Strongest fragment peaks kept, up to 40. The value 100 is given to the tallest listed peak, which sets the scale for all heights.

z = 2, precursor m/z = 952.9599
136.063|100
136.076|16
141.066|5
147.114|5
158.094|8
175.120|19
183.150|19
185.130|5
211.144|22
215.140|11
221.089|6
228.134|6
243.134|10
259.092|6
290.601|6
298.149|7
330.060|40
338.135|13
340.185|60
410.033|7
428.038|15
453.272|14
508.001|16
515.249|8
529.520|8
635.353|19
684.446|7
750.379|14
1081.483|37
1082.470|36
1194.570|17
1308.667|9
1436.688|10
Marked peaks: y(1) 175.120, y(5) 635.353, y(6) 750.379, y(9) 1081.483, y(10) 1194.570, y(12) 1436.688, b(2) 259.092, y(1)-NH3 158.094, b(3)-H2O 338.135, int EPL 340.185, int PLEI 453.272
Candidates:
- EEPLEILSEDDFIAER, probability 90%
Modifications: none
Chemical formula: C83H129N19O32
Calculated mass: 1903.9051 Da
Precursor error: +0.1 ppm
Share of listed intensity explained: 37%
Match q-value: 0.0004
Neutral mass: 1903.905 Da
Order not fixed by the main ion series: P3-L4, E5-I6, S8-D10, F12-E15

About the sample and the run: For digestion, trypsin was used.